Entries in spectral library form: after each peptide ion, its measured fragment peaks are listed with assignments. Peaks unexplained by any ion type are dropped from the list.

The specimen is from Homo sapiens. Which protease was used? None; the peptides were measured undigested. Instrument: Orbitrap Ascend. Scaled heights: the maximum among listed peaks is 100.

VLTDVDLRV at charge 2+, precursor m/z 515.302
mz 817.442 intens 100 = y7
mz 185.165 intens 42 = a2
mz 387.272 intens 22 = y3
mz 716.397 intens 19 = y6
mz 601.367 intens 14 = y5
mz 213.160 intens 11 = b2
mz 506.297 intens 10 = precursor-H2O++
mz 502.299 intens 9 = y4
mz 930.525 intens 7 = y8
Assignment confidence: 0.99